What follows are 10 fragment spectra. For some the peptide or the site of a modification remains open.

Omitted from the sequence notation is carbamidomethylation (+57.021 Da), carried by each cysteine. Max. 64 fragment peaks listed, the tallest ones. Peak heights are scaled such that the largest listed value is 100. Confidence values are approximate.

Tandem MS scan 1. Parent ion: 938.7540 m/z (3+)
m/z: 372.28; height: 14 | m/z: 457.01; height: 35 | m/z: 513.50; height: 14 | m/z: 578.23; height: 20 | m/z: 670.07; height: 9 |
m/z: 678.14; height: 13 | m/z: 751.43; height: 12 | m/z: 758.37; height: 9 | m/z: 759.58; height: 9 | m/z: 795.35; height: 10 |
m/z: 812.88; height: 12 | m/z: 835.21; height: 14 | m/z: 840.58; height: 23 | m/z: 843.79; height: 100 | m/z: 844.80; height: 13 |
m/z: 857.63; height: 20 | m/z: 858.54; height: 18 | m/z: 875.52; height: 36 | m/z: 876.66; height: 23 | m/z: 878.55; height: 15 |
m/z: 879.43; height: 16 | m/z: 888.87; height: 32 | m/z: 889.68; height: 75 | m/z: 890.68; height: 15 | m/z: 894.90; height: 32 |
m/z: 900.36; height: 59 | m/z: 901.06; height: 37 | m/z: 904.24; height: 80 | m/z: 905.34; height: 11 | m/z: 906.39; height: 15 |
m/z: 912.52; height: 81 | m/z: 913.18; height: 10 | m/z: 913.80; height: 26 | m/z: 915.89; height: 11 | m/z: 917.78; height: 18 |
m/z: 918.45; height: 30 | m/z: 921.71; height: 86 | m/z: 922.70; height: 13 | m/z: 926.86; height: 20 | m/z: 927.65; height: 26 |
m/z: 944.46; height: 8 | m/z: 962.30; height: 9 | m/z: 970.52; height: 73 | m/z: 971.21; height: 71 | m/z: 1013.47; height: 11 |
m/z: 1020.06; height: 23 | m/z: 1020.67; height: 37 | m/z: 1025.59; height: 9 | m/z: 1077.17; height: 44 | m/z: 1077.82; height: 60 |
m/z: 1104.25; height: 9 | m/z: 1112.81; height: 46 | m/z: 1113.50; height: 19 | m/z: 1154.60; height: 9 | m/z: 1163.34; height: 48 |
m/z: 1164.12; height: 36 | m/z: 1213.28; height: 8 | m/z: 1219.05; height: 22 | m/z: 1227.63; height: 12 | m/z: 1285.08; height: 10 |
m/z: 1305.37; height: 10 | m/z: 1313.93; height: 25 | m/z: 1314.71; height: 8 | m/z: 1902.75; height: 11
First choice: TSGDETANVSS[+79.9663]PSM[+15.9949]AEELPEQSVPKK
Confidence: 0.95
Runners-up: none
Share of listed intensity explained: 47% | Bonds covered: 17 of 25 | Taxon: Arabidopsis thaliana | Measured neutral mass: 2813.240 Da
Assignments:
372.28  y3
457.01  y8^2+
513.50  y9^2+
578.23  y10^2+
678.14  y12^2+
751.43  y13^2+
758.37  b8-H2O
795.35  y14^2+
843.79  y15^2+
875.52  b9
876.66  b9 isotope
906.39  precursor-H3PO4^3+
912.52  y8
921.71  y17-H3PO4^2+
926.86  y16^2+
944.46  b10-H2O
970.52  y17^2+
1020.06  y18^2+
1025.59  y9
1077.17  y19^2+
1112.81  y20^2+
1163.34  y21^2+
1213.28  b23-H2O^2+
1227.63  y22^2+
1285.08  y23^2+
1313.93  y24^2+
1902.75  b18

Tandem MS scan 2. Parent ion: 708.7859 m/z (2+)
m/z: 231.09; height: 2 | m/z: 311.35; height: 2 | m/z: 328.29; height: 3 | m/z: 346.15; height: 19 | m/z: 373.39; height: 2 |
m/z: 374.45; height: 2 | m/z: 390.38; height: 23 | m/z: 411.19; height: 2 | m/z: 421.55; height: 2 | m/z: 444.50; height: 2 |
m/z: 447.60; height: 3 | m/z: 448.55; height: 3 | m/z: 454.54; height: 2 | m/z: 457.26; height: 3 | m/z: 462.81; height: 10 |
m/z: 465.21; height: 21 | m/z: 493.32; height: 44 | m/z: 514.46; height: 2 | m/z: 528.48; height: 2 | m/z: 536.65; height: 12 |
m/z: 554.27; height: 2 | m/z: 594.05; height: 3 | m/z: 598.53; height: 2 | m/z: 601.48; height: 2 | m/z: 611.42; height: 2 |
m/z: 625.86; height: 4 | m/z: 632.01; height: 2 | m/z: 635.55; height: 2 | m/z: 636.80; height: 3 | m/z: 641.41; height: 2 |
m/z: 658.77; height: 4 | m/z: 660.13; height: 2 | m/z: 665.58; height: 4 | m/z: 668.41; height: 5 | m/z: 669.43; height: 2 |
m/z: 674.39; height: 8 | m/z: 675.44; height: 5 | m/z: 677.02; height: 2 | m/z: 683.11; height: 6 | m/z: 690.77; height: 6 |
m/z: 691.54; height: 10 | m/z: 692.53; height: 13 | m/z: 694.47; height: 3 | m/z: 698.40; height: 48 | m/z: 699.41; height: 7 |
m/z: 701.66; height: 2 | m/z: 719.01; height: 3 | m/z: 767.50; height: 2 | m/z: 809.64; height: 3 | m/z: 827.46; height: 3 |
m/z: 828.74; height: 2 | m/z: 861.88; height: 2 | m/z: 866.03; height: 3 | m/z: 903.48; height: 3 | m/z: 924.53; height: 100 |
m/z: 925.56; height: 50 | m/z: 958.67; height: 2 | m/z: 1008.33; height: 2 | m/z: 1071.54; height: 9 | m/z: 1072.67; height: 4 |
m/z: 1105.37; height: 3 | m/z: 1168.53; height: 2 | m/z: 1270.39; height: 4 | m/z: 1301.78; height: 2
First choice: N[+0.9840]DDFPEPSGYM[+15.9949]K
Confidence: 0.99
Runners-up: none
Share of listed intensity explained: 67% | Bonds covered: 8 of 11 | Measured neutral mass: 1415.557 Da
Assignments:
231.09  b2
328.29  b3-H2O
346.15  b3
457.26  y3
462.81  y8^2+
465.21  a4
493.32  b4
536.65  y9^2+
698.40  y6
699.41  y6 isotope
827.46  y7
903.48  b8
924.53  y8
925.56  y8 isotope
1071.54  y9
1072.67  y9 isotope
1168.53  y10-H2O
1270.39  b11

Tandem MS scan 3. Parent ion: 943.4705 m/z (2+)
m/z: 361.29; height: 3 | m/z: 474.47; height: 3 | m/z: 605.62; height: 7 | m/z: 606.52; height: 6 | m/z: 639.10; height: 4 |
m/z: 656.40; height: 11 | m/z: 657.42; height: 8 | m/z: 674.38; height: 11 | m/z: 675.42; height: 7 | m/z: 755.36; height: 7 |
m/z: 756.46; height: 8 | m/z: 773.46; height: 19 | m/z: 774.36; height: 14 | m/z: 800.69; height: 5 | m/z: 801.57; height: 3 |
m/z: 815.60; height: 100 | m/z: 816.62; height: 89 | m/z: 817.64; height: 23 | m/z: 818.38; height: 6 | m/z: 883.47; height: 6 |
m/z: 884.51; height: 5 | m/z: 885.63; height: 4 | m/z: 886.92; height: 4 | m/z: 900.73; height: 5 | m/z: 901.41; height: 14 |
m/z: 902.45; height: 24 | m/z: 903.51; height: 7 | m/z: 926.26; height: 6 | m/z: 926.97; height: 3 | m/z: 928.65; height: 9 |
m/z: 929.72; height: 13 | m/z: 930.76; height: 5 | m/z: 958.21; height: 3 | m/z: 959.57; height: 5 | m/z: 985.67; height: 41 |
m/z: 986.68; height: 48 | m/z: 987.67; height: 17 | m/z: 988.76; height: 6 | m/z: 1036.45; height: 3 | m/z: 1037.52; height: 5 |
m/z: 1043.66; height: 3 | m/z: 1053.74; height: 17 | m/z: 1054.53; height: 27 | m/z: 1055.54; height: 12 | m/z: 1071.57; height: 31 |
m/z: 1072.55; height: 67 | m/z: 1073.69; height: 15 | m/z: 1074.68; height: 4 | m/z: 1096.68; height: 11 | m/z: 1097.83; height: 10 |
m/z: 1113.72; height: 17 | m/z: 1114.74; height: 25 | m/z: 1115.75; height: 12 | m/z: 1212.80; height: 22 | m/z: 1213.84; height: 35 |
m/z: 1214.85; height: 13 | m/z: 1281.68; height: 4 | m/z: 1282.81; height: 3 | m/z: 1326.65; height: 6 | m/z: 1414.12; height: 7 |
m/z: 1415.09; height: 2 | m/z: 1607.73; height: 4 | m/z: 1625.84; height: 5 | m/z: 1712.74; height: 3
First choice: N[+0.9840]GDWSIVQGLPIDEVSR
Confidence: 0.99
Runners-up: none
Share of listed intensity explained: 41% | Bonds covered: 7 of 16 | Taxon: Arabidopsis thaliana | Measured neutral mass: 1884.926 Da
Assignments:
361.29  y3
656.40  b6-H2O
674.38  b6
755.36  b7-H2O
756.46  b7-NH3
773.46  b7
815.60  y7
883.47  b8-H2O
901.41  b8
928.65  y8
985.67  y9
1043.66  a10
1053.74  b10-H2O
1054.53  b10-NH3
1055.54  b10-NH3 isotope
1071.57  b10
1096.68  y10-NH3
1113.72  y10
1212.80  y11
1281.68  b12
1282.81  b12 isotope

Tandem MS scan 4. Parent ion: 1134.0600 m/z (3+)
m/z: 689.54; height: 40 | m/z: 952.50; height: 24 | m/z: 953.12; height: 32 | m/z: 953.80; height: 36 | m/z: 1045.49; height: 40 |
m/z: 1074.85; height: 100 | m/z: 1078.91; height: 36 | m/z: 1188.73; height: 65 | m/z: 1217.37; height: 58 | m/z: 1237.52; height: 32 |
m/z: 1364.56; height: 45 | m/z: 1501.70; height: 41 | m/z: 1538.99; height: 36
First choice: not identified
Measured neutral mass: 3399.158 Da

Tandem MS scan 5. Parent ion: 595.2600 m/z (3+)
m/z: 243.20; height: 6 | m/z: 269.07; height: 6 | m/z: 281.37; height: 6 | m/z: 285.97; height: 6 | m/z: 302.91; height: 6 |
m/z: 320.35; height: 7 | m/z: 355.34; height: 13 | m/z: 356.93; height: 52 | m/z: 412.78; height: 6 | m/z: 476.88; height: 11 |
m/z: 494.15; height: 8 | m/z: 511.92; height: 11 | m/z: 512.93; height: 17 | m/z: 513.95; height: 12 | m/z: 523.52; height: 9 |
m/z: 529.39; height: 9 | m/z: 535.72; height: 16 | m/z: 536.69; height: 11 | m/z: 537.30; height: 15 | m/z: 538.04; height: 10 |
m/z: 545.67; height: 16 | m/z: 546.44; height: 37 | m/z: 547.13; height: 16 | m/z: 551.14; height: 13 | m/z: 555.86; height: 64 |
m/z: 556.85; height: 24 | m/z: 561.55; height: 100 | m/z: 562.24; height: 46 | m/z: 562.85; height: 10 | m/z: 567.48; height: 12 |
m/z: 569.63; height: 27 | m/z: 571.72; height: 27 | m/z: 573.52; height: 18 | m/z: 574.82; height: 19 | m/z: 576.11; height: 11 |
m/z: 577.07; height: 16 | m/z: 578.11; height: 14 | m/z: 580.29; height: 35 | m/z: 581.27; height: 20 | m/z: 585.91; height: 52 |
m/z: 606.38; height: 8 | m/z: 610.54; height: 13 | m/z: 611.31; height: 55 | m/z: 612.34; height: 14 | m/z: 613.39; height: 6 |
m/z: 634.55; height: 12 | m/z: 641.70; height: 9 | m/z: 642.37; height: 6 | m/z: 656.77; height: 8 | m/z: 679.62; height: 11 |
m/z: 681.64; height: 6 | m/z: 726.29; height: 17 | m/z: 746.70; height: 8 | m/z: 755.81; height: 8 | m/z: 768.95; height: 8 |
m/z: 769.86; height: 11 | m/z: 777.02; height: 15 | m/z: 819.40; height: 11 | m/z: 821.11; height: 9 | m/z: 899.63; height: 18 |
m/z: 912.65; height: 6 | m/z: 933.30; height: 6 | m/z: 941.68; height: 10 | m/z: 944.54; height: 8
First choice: not identified
Measured neutral mass: 1782.758 Da

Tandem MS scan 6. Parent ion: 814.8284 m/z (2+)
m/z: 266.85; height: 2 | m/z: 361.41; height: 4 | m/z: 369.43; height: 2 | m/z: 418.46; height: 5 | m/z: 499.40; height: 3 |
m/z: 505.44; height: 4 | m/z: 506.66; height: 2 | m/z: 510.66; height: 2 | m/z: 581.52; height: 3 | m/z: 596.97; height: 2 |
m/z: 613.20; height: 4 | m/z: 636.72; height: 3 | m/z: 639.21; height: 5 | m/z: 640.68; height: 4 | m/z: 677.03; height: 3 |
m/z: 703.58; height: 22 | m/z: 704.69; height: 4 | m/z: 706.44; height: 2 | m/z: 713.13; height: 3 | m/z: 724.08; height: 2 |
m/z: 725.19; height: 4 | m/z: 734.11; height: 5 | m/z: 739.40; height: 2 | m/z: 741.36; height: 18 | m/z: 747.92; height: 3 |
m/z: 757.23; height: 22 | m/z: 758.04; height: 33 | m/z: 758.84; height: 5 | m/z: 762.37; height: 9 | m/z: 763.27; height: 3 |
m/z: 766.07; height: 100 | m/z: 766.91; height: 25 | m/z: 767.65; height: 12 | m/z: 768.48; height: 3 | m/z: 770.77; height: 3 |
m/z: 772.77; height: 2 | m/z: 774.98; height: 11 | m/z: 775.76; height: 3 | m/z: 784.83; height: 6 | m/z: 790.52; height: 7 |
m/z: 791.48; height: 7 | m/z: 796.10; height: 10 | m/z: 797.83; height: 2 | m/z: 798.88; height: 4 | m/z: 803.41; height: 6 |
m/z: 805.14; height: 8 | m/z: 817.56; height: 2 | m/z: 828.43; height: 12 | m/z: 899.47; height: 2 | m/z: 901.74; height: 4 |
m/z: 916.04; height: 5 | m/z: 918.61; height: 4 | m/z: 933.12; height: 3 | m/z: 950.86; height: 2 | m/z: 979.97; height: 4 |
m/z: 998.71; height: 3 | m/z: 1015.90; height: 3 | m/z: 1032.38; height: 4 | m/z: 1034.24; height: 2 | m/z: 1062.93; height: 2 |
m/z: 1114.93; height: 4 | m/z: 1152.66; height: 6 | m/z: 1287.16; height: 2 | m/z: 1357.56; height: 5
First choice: AS[+79.9663]LDEN[+0.9840]QSPTSGGER
Confidence: 0.50
Runners-up: ASLDEN[+0.9840]QS[+79.9663]PTSGGER 0.40; ASLDENQ[+0.9840]S[+79.9663]PTSGGER 0.10
Measured neutral mass: 1627.642 Da
Assignments under the best match:
361.41  y3
369.43  b4-H3PO4
418.46  y4
505.44  y5
703.58  y7
704.69  y7 isotope
741.36  b7-H3PO4
766.07  precursor-H3PO4^2+
790.52  y8
828.43  b8-H3PO4
918.61  y9

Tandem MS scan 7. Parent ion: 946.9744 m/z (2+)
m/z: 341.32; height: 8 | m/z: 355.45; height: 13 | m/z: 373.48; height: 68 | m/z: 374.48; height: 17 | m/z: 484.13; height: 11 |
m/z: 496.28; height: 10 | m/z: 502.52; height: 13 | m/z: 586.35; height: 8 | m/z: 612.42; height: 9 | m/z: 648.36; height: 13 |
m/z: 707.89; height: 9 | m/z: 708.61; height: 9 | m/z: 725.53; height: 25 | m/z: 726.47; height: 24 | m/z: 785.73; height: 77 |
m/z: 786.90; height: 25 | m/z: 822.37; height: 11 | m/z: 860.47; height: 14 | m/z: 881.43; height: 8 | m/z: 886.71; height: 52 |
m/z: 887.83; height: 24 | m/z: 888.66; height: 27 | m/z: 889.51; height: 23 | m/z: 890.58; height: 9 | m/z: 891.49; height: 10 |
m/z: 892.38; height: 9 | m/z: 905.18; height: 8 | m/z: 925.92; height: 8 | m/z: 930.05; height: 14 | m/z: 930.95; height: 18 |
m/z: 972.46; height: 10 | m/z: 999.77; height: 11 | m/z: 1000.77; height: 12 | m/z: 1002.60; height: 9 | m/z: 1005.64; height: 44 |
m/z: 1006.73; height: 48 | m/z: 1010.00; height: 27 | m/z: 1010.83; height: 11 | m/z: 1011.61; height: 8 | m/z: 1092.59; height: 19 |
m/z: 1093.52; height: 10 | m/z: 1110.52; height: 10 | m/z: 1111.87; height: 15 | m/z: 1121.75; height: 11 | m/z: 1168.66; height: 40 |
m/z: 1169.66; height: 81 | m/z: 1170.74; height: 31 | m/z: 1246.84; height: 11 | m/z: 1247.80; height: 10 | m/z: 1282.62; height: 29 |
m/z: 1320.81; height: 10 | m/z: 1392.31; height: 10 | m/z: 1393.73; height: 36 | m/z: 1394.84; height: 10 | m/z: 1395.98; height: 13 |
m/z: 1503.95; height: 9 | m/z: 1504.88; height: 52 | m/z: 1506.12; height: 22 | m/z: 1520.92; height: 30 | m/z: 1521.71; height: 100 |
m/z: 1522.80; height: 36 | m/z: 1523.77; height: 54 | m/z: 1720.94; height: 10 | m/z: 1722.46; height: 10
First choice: N[+0.9840]GVVQLIYNN[+0.9840]QFQPEK
Confidence: 0.55
Runners-up: N[+0.9840]GVVQLIYNNQ[+0.9840]FQPEK 0.25; N[+0.9840]GVVQLIYN[+0.9840]NQFQPEK 0.10
Taxon: Arabidopsis thaliana | Measured neutral mass: 1891.934 Da
Assignments under the best match:
355.45  y3-H2O
373.48  y3
374.48  y3 isotope
612.42  b6
648.36  y5
708.61  b7-NH3
725.53  b7
888.66  b8
891.49  y7
1002.60  b9
1005.64  y8
1168.66  y9
1394.84  y11
1503.95  b13-NH3
1520.92  b13
1720.94  y14

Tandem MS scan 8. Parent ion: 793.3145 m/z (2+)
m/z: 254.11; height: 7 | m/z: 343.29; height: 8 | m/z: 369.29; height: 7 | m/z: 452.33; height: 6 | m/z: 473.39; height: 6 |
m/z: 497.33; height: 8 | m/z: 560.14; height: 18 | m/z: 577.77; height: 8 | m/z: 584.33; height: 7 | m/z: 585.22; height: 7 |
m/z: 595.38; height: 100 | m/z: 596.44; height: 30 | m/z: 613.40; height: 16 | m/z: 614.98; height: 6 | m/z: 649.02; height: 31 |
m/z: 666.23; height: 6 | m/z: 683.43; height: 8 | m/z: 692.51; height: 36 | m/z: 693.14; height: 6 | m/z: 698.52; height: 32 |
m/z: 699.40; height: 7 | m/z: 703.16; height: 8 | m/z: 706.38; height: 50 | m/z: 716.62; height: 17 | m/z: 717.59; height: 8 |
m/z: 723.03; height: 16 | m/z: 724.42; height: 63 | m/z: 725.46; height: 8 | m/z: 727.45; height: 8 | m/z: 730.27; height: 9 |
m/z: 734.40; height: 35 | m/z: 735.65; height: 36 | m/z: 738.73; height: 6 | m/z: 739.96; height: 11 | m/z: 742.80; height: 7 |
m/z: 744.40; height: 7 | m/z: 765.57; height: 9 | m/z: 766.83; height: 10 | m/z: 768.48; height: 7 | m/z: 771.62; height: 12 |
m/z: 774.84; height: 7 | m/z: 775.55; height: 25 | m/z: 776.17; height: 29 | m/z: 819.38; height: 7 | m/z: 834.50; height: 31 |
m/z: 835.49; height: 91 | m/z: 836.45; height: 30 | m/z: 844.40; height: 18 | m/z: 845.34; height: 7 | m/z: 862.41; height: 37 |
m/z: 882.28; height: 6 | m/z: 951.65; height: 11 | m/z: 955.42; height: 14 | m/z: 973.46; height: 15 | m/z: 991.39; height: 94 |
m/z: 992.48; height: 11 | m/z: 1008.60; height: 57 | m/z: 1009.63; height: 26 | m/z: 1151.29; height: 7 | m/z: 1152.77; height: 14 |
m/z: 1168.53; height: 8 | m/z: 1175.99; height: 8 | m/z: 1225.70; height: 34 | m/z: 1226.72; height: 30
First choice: DSSAGCGVQEPSS[+79.9663]PK
Confidence: 0.80
Runners-up: DSSAGCGVQEPS[+79.9663]SPK 0.20
Taxon: Arabidopsis thaliana | Measured neutral mass: 1584.614 Da
Assignments under the best match:
343.29  b4-H2O
497.33  y5-H3PO4
560.14  b6-H2O
595.38  y5
596.44  y5 isotope
613.40  y11^2+
649.02  y12^2+
683.43  y13-H2O^2+
692.51  y13^2+
706.38  y6-H2O or a8
724.42  y6
725.46  y6 isotope
734.40  b8
844.40  b9-H2O
862.41  b9
951.65  y8
973.46  b10-H2O
991.39  b10
992.48  b10 isotope
1008.60  y9
1009.63  y9 isotope
1168.53  y10
1225.70  y11
1226.72  y11 isotope

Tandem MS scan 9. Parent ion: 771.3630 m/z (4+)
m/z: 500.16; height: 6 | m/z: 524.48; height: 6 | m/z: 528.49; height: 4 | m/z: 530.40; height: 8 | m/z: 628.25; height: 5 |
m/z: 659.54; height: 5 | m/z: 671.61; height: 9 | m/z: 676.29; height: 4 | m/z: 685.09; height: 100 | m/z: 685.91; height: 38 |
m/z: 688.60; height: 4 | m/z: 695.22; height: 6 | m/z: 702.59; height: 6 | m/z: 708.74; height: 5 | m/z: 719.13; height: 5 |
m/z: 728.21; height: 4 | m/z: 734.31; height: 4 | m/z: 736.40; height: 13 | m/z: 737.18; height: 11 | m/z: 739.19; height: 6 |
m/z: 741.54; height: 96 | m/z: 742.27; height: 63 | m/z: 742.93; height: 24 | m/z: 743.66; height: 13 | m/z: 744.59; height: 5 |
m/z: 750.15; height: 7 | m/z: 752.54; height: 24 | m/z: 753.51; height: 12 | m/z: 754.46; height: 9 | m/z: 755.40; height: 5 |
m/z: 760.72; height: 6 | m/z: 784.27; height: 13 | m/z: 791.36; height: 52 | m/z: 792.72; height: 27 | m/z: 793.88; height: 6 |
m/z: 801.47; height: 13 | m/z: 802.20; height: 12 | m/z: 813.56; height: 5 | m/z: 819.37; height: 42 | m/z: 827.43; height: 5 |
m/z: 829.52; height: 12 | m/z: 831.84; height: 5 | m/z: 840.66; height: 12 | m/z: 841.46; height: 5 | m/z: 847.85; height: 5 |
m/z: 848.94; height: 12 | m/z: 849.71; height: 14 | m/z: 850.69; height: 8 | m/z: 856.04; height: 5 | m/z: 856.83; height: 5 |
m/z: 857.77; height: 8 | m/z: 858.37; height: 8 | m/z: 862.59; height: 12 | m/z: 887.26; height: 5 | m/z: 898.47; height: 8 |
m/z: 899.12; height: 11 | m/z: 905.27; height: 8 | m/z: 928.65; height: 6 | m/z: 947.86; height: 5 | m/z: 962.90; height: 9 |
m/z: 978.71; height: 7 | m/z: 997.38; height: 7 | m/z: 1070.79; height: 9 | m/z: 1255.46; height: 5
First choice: not identified
Measured neutral mass: 3081.423 Da

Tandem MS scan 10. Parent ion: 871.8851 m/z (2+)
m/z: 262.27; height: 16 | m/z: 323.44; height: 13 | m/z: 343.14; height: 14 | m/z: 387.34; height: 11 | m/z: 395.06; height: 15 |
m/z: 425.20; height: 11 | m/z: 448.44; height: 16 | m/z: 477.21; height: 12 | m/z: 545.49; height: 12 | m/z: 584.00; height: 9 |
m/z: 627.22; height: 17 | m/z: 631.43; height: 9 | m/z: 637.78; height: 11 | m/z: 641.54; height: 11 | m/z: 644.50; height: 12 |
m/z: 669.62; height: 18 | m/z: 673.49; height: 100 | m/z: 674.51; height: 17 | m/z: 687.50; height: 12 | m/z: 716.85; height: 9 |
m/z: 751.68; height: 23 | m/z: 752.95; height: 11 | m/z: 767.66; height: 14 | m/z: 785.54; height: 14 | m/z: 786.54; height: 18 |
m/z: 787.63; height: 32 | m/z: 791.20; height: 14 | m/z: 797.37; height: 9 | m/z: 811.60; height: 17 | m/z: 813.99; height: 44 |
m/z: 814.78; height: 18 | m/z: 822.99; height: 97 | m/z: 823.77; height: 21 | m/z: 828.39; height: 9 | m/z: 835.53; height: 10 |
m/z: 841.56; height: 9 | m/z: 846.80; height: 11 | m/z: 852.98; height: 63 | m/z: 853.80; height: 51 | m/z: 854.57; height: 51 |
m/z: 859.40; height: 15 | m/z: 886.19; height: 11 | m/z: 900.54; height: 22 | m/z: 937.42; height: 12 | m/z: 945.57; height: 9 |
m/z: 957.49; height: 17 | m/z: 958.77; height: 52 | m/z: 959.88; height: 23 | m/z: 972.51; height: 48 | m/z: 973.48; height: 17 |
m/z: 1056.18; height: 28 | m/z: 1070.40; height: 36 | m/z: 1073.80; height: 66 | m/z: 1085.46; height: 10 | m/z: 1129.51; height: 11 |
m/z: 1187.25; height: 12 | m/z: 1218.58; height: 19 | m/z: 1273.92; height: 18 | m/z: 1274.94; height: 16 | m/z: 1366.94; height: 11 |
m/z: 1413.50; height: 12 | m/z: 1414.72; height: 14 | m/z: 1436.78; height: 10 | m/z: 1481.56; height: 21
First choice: SGS[+79.9663]GTSLN[+0.9840]GDLPQSVSR
Confidence: 0.30
Runners-up: SGSGTS[+79.9663]LN[+0.9840]GDLPQSVSR 0.25; SGSGT[+79.9663]SLN[+0.9840]GDLPQSVSR 0.25; S[+79.9663]GSGTSLN[+0.9840]GDLPQSVSR 0.20
Taxon: Arabidopsis thaliana | Measured neutral mass: 1741.756 Da
Assignments under the best match:
262.27  y2
448.44  y4
637.78  y12^2+
673.49  y6
674.51  y6 isotope
687.50  b8-H3PO4
785.54  b8
786.54  y7
822.99  precursor-H3PO4^2+
859.40  b10-H3PO4
957.49  b10
958.77  y9
959.88  y9 isotope
972.51  b11-H3PO4
973.48  b11-H3PO4 isotope
1070.40  b11
1073.80  y10
1273.92  y12
1274.94  y12 isotope
1414.72  y14-NH3
1481.56  b15

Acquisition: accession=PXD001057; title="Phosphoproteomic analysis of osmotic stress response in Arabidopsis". Sample: Arabidopsis thaliana. Recorded on LTQ Orbitrap. The fragment scans are low resolution (about ±0.5 m/z).